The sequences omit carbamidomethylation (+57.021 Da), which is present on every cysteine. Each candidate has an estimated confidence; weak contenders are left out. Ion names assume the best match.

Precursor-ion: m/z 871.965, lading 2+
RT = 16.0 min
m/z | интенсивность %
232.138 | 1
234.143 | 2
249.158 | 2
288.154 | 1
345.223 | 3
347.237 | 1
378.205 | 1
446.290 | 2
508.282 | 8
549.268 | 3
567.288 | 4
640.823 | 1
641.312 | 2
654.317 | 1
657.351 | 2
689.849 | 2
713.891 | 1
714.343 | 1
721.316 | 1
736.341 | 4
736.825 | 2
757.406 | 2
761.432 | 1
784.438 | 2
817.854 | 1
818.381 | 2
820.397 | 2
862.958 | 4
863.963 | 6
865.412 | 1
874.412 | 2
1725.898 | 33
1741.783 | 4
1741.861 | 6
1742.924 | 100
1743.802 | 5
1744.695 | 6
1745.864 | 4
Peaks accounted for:
y2	234.14
y4	446.29
b5-18	549.27
b5	567.29
b6	654.32
y12^2+	657.35
b13-18^2+	689.85
y13^2+	713.89
y14^2+	757.41
y7	761.43
p-18^2+	862.96
Interpretation: QTSLHSLNTVSEVLSK
Estimated confidence: 0.90
Formula: C74H127N21O27
Explained intensity: 11%
Bond coverage: 8 of 15

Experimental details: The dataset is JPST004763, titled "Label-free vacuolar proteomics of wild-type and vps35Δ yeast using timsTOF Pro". The sample comes from Saccharomyces cerevisiae. Digest: trypsin. Data were collected on timsTOF Pro.